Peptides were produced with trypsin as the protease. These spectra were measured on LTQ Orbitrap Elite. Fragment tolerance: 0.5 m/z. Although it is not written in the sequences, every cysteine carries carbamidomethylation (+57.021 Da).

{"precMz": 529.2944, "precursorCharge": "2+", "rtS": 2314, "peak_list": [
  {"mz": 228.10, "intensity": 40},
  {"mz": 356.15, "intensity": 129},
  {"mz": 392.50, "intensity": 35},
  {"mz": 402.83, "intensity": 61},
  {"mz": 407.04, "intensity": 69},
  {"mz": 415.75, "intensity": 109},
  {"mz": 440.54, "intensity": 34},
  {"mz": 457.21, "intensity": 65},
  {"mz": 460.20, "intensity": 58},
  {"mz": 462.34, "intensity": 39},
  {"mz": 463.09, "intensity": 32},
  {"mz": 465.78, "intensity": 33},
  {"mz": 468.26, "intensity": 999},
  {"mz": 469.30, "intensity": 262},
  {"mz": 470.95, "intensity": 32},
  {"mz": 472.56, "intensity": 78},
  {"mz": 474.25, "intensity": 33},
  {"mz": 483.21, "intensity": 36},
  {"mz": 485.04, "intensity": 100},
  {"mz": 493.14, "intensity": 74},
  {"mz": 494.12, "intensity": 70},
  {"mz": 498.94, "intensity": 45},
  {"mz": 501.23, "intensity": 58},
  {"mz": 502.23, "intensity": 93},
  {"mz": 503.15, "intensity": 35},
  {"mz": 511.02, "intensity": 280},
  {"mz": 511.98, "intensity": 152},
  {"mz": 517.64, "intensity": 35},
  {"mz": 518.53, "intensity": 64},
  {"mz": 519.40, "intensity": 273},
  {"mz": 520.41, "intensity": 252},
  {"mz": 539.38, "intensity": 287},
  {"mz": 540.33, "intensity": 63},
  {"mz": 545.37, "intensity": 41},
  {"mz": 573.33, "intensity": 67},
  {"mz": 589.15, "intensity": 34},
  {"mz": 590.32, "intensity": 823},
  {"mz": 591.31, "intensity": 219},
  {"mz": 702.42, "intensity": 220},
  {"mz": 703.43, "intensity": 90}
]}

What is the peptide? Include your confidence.
GGLQYAPPVR
Estimated confidence: 99%

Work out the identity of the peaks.
228.10  b3
356.15  b4
415.75  y7(2+)
468.26  y4
469.30  y4+i
501.23  b5-H2O
502.23  b5-NH3
503.15  b5-NH3+i
519.40  b5
539.38  y5
540.33  y5+i
573.33  b6-NH3
590.32  b6
591.31  b6+i
702.42  y6
703.43  y6+i

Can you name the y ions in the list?
y4, y5, y6 and y7.

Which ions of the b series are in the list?
b3, b4, b5 and b6.

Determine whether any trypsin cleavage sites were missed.
None present.

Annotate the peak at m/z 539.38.
m/z 539.38 is y5: the last 5 residues (APPVR), charge 1+.